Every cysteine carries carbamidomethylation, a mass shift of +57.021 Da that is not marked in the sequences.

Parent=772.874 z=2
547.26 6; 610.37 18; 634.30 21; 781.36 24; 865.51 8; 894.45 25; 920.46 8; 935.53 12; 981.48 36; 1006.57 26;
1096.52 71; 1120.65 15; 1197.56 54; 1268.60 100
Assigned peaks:
547.26,y4
634.30,y5 +S
781.36,y6 +F
894.45,y7 +L
981.48,y8 +S
1096.52,y9 +N(deam)
1197.56,y10 +T
1268.60,y11 +A
Shortlist:
  LYATN(deam)SLFSAWDR - 99%
Modified residues: deamidation on N5 | Chemical formula: C71H101N17O22 | Theoretical neutral mass: 1543.7307 Da | Measured neutral mass: 1543.733 Da | Stretches of unproven order: L1-Y2, A10-R13

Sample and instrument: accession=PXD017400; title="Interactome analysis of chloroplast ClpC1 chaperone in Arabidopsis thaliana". Sample from Arabidopsis thaliana. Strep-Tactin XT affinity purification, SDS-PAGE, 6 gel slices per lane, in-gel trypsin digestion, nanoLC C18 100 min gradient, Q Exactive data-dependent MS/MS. Sample conditions: material: rosette leaf, StrepTactin affinity eluate. The digestion used trypsin. Instrument of acquisition: Q Exactive.